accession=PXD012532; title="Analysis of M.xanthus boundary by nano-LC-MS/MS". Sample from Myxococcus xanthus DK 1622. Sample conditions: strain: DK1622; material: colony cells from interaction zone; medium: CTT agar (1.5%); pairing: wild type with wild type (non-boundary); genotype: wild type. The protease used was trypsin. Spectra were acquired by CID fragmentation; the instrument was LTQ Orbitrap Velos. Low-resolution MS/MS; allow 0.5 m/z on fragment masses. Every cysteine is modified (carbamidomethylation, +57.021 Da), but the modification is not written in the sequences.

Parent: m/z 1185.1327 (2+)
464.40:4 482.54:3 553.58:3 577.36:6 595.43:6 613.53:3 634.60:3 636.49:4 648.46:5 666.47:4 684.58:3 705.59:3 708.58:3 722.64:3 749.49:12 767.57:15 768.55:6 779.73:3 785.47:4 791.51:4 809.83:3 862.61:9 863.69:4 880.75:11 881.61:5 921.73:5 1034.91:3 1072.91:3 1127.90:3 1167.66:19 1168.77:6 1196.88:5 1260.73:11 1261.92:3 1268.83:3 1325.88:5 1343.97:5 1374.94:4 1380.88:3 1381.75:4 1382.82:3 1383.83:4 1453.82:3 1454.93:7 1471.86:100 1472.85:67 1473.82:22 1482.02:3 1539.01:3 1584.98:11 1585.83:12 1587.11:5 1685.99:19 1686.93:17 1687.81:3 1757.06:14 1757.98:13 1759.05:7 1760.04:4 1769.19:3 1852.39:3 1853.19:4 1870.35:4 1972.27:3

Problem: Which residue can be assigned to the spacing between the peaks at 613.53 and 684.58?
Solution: The spacing comes out at 71.05. That corresponds to alanine (A), residue mass 71.04.

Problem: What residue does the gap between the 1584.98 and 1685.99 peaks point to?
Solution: The difference is 101.01, which corresponds to threonine (T), residue mass 101.05.

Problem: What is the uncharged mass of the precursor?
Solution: M = (m/z − 1.00728) × 2 = 2368.251 Da.

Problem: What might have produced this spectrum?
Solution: LLTATLATLPNPELSEADKDEK
How sure: confident, 99%

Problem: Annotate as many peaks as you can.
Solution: y13+ at 1471.86, y13+ 13C at 1472.85, y15+ at 1685.99, y15+ 13C at 1686.93, b8-H2O+ at 767.57, y16+ at 1757.06, y16+ 13C at 1757.98, y14+ 13C at 1585.83, y11+ at 1260.73, b9-H2O+ at 880.75, y14+ at 1584.98, b8-H2O+ 13C at 768.55, b9-H2O+ 13C at 881.61, b7-H2O+ at 666.47, y12+ at 1374.94, b7+ at 684.58, y13-H2O+ at 1453.82, y6+ at 705.59, b5-H2O+ at 482.54, y11+ 13C at 1261.92, b6+ at 613.53, y5+ at 634.60

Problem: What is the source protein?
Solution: Lipoprotein (MXAN_6521, Q1CY79), residues 172 to 193.